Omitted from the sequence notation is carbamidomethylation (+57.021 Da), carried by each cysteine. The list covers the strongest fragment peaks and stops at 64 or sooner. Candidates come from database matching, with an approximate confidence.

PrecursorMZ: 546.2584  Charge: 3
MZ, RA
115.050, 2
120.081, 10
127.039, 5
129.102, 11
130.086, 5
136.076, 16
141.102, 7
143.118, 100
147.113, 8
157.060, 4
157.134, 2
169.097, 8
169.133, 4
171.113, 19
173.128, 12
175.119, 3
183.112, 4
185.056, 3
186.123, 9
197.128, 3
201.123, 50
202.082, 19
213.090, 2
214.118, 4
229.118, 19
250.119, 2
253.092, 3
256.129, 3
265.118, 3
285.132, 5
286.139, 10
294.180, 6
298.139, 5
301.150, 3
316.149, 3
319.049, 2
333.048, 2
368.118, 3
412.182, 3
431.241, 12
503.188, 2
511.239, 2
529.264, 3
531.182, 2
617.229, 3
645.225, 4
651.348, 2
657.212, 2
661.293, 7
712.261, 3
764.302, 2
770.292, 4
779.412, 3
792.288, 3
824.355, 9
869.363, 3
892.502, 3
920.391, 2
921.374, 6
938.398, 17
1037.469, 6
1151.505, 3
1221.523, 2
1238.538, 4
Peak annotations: 120.081 -> Imm-F | 129.102 -> y1-H2O | 130.086 -> y1-NH3 | 136.076 -> Imm-Y | 143.118 -> a2 | 147.113 -> y1 | 171.113 -> b2 | 173.128 -> internal-LS-CO | 183.112 -> internal-LS-H2O | 186.123 -> internal-NV-CO | 201.123 -> internal-LS | 202.082 -> internal-SN | 214.118 -> internal-NV | 229.118 -> internal-ID | 253.092 -> internal-DH | 285.132 -> internal-HF | 286.139 -> b3 | 294.180 -> y2 | 298.139 -> internal-DLS-H2O | 301.150 -> internal-SNV | 316.149 -> internal-DLS | 368.118 -> internal-DDH | 431.241 -> y3 | 531.182 -> internal-YDDH | 661.293 -> y5 | 824.355 -> y6 | 920.391 -> y7-H2O | 921.374 -> y7-NH3 | 938.398 -> y7 | 1037.469 -> y8 | 1151.505 -> y9 | 1221.523 -> y10-NH3 | 1238.538 -> y10
Peptide: GIDLSNVNYDDHFK, probability 0.99
Mods: none
Monoisotopic mass: 1635.7529 Da
Error: +0.3 ppm
Intensity explained: 80%
Order not shown by the fragments: G1-I2

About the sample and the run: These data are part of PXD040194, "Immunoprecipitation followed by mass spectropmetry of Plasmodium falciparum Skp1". Species of origin: Plasmodium falciparum 3D7. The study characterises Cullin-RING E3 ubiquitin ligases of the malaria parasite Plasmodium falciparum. Proteins were subjected to digestion with trypsin. For these measurements the instrument was Q Exactive HF and fragmentation was done by HCD.